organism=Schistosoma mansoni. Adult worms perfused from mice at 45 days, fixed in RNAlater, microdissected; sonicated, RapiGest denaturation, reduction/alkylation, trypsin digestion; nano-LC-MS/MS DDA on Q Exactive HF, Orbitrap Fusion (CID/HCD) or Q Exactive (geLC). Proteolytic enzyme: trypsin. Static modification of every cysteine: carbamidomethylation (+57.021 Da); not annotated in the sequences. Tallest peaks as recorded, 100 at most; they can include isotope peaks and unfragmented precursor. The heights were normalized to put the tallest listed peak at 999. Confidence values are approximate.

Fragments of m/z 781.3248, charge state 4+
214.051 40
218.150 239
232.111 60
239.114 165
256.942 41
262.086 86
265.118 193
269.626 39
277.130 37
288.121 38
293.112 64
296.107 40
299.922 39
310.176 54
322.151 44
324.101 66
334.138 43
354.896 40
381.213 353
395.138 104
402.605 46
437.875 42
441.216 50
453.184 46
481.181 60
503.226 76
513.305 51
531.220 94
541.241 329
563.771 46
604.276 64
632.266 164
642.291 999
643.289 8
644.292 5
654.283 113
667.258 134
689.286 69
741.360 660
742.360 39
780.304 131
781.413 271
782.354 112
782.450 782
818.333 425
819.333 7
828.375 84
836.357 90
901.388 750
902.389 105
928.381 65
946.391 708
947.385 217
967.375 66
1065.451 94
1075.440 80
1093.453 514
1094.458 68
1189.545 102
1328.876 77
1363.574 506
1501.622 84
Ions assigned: 218.15 [y2 +AK] | 381.21 [y3 +Y] | 541.24 [y4 +C] | 642.29 [y5 +T] | 741.36 [y6 +V] | 901.39 [y7 +C] | 1363.57 [y11] | 293.11 [b2 +YE] | 531.22 [b4 +TH] | 632.27 [b5 +T] | 689.29 [b6 +G] | 818.33 [b7 +E] | 946.39 [b8 +Q] | 1093.45 [b9 +F] | 928.38 [b8-18] | 1075.44 [b9-18] | 265.12 [a2] | 503.23 [a4] | 239.11 [int. TH] | 262.09 [int. TC] | 288.12 [int. TGE] | 296.11 [int. YC-28] | 324.10 [int. YC] | 395.14 [int. CYA] | 481.18 [int. DNNH] | 643.29 [y5 isotope] | 644.29 [y5 2nd isotope] | 742.36 [y6 isotope] | 819.33 [b7 isotope] | 902.39 [y7 isotope] | 1094.46 [b9 isotope]
Candidate peptides:
- YETHTGEQFWDNNHGQNYCVTCYAK: 99%
Calculated mass: 3121.2719 Da; Precursor error: -0.6 ppm; Explained intensity: 69%; Source protein: Protein phosphatase 1 binding protein, putative (A0A3Q0KQ98); Protein positions: 652-676; Protein's organism: Schistosoma mansoni; Observed mass: 3121.270 Da; Order not fixed by the main ion series: Y1-E2, T3-H4, W10-H14, G15-Y18, A24-K25